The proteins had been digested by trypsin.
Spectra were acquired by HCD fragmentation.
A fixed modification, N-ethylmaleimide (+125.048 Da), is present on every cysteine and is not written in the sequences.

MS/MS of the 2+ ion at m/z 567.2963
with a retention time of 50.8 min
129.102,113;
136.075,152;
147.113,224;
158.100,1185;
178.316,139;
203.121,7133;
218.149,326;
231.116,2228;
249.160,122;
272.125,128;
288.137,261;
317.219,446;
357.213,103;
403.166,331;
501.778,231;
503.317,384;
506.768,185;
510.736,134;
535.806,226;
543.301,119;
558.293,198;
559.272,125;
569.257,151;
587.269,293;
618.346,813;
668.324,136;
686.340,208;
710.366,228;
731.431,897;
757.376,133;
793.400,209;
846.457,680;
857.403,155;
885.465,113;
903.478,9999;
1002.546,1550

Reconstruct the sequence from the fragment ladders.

A precursor at m/z 567.2963 with charge 2+ means a neutral mass of 1132.578 Da.

y ladder as read from the C-terminus, with water plus a proton (19.018) as the base:
y1 147.113: +128.095 = K
y2 218.149: +71.036 = A
y3 317.219: +99.070 = V
y(n) 503.317: +186.098 = a gap that may be W, or S + V (this step gives no order)
y(n) 618.346: +115.029 = D
y(n) 731.431: +113.085 = L/I
y(n) 846.457: +115.026 = D
y(n) 903.478: +57.021 = G
y(n) 1002.546: +99.068 = V
From: last y ion; to: whole peptide (MH+); difference: 131.04 = M

b fragments, read from the N-terminus, starting with one proton (1.007):
b2 231.116: +230.109 = a gap that may be E + T, or M + V (this step gives no order)
b3 288.137: +57.021 = G
b4 403.166: +115.029 = D

Reading, N- to C-terminus: MVGDLD{186.098}VAK (unresolved stretches are given as masses). L is written for L/I.

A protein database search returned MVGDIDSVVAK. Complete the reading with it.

Gap 186.098 -> SV (186.100)
The peptide's calculated mass is 1132.580 Da.

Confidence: 99%
Assigned peaks: y1 147.113; y2 218.149; y3 317.219; y5 503.317; y6 618.346; y7 731.431; y8 846.457; y9 903.478; y10 1002.546; y10^2+ 501.778; b2 231.116; b3 288.137; b4 403.166; y1-H2O 129.102; y7-H2O^2+ 357.213; y9-H2O 885.465; a2 203.121; precursor-H2O^2+ 558.293; internal VGD 272.125